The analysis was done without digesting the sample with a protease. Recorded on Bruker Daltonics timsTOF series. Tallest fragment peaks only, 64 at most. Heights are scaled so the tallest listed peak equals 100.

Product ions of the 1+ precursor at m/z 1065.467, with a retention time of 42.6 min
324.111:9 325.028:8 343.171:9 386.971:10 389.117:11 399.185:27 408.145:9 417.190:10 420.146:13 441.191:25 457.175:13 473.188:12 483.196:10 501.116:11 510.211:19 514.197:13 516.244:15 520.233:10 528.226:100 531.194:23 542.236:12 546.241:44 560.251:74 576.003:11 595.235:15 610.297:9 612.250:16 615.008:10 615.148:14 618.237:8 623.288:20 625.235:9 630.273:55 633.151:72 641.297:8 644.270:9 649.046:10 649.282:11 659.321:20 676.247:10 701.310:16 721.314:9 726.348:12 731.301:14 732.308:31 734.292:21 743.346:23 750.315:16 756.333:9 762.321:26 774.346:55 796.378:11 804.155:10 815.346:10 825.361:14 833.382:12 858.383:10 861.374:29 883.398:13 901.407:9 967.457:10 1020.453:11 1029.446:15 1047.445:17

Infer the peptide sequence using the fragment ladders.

In neutral form, the 1+ precursor at m/z 1065.467 has a mass of 1064.460 Da.

y-ion ladder, read starting at the C-terminus, from H2O plus a proton (19.018):
y 520.233: +501.215 = a stretch that the mass alone does not identify
y 649.282: +129.049 = E
y 750.315: +101.033 = T
From: last y ion; to: whole peptide (MH+); difference: 315.15 = a stretch that the mass alone does not identify

Start at 1.007 (a proton) and follow the b series from the N-terminus:
b 417.190: +416.183 = a stretch that the mass alone does not identify
b 546.241: +129.051 = E
b 659.321: +113.080 = L/I
b 774.346: +115.025 = D
b 861.374: +87.028 = S
The whole peptide (MH+ - H2O) lies 186.08 above the last b ion, matching W

These singly charged ions give only part of the sequence: <gap 315.15>TELDSW. Mass does not tell L from I, so L stands for either.

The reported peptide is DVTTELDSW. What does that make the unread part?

DVT accounts for the 315.15 gap (calc. 315.143).
Total: 1064.466 Da calculated, 1064.460 Da from the precursor.

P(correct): 0.99
Peaks accounted for: 399.185 is b4-H2O, 417.190 is b4, 520.233 is y4, 528.226 is b5-H2O, 546.241 is b5, 641.297 is b6-H2O, 649.282 is y5, 659.321 is b6, 732.308 is y6-H2O, 750.315 is y6, 756.333 is b7-H2O, 774.346 is b7, 833.382 is y7-H2O, 861.374 is b8, 1047.445 is prec-H2O